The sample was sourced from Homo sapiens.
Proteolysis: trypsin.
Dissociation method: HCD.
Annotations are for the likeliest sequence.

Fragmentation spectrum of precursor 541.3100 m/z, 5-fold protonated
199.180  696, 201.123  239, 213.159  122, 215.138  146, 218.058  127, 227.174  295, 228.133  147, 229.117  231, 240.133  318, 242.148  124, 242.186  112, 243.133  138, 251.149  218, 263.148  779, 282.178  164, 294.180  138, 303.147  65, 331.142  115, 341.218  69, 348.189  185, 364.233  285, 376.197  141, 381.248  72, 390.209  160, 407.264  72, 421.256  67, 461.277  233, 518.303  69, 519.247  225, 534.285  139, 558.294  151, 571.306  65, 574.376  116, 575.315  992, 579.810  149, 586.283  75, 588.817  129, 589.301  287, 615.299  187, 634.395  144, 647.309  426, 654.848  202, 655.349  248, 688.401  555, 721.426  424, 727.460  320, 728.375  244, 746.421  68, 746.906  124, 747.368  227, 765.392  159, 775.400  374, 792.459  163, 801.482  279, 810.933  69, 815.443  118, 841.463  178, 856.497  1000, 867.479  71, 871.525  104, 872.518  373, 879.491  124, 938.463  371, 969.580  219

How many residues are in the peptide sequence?
Length: 22 residues.

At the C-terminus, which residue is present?
Arginine, symbol R.

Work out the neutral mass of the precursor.
Neutral mass: 2701.514 Da; formula: (m/z − 1.00728) × 5.

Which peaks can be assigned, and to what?
390.209: y3 +NTR, 519.247: y4 +E, 647.309: y5 +Q, 775.400: y6 +K, 938.463: y7 +Y, 654.848: y10++ +LEK, 746.906: y12++ +AL, 810.933: y13++ +Q, 867.479: y14++ +L, 229.117: b2 +LD, 615.299: b5 +EKE, 728.375: b6 +L, 841.463: b7 +L, 589.301: y9-H2O++, 201.123: a2, 655.349: y10++ iso1

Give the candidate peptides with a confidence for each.
LDEKELLKLQALLEKYKQENTR (confidence 0.99)

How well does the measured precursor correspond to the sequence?
Theoretical m/z = 541.3076, thus error = +4.5 ppm.